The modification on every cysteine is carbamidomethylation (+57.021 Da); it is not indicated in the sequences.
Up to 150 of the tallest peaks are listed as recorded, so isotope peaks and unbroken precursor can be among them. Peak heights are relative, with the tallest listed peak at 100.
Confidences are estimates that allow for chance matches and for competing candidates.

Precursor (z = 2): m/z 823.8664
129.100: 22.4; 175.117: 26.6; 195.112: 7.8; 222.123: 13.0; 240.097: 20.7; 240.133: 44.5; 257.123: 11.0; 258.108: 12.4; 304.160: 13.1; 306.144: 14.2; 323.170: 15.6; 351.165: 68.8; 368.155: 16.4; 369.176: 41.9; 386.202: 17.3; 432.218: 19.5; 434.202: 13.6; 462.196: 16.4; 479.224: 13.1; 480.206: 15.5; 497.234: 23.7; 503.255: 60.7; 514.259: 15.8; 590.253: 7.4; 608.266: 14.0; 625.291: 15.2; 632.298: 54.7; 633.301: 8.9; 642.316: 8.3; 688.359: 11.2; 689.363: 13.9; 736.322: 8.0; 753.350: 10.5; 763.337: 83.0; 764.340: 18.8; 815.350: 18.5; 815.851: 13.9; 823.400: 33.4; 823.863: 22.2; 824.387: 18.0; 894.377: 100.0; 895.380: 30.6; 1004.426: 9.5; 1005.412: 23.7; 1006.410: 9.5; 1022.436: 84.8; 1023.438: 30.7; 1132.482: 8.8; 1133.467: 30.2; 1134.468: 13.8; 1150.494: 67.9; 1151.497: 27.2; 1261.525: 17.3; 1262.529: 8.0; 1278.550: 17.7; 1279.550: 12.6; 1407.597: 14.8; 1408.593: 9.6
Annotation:
y1	175.12
b2-H2O	222.12
internal-EQ-H2O	240.10
b2	240.13
internal-QQ	257.12
internal-EQ	258.11
y2	304.16
b3-H2O	351.17
b3	369.18
internal-KEQ	386.20
y3	432.22
b4-H2O	479.22
b4-NH3	480.21
b4	497.23
y4	503.26
internal-KEQQ	514.26
b5	625.29
y5	632.30
y5 isotope	633.30
b6-NH3	736.32
b6	753.35
y6	763.34
y6 isotope	764.34
precursor-NH3^2+	815.35
precursor-NH3^2+ isotope	815.85
precursor^2+	823.86
y7	894.38
y7 isotope	895.38
y8-H2O	1004.43
y8-NH3	1005.41
y8-NH3 isotope	1006.41
y8	1022.44
y8 isotope	1023.44
y9-H2O	1132.48
y9-NH3	1133.47
y9-NH3 isotope	1134.47
y9	1150.49
y9 isotope	1151.50
y10-NH3	1261.53
y10-NH3 isotope	1262.53
y10	1278.55
y10 isotope	1279.55
y11	1407.60
y11 isotope	1408.59
Proposed peptide: [-17.0265]-QKEQQQMMEAQER 0.99
PTMs: cyclisation to pyroglutamate on the N-terminus | Formula: C65H107N21O25S2 | Theoretical neutral mass: 1645.7188 Da | Precursor mass error: -0.4 ppm | Bond coverage: 11 of 12

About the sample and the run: Sample source (organism): Homo sapiens. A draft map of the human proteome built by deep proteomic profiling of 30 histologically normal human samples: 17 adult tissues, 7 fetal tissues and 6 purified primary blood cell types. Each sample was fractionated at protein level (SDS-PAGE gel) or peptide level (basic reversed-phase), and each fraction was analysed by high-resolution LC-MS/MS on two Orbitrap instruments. Conditions of this sample: clinical group: histologically normal; time: adult; material: CD8+ T cells; extract: basic reversed-phase peptide fractionation; method: basic reversed-phase fractionation, LTQ Orbitrap Elite; fraction: 12. Digestion protease: trypsin. Note that fragmentation was by HCD.